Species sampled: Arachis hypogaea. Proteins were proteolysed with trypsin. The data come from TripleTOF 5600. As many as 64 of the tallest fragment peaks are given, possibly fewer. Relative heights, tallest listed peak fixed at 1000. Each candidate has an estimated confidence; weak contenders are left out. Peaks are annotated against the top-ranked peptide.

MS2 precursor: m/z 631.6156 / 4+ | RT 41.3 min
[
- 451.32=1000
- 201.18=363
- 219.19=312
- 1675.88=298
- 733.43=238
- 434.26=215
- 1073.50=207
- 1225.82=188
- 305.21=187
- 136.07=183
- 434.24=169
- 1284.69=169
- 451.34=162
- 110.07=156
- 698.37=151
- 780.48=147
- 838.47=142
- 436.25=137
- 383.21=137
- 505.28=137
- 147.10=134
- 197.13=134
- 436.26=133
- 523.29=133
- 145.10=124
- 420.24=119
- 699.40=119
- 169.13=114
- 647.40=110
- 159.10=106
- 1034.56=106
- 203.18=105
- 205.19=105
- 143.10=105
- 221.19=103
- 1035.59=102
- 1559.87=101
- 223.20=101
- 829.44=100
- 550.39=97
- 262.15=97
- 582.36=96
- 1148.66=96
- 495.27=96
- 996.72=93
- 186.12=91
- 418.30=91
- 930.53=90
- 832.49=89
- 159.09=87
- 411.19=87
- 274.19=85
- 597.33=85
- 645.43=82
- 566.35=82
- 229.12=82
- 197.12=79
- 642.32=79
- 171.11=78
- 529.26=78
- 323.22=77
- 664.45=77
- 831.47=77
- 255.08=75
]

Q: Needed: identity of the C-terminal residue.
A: K, lysine.

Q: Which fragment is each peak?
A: 451.32: y1 | 550.39: y2 | 436.25: b1 | 523.29: b2 | 733.43: b4 | 832.49: b5 | 1034.56: b7 | 1284.69: b9 | 699.40: b10^2 | 1675.88: b12 | 647.40: y3-17 | 1035.59: y16-18^2 | 505.28: b2-18 | 829.44: b12-18^2

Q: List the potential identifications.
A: [iTRAQ8plex]-MSPLVSDLHLYDIANVK[iTRAQ8plex]
Assignment confidence: near certain

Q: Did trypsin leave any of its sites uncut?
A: No.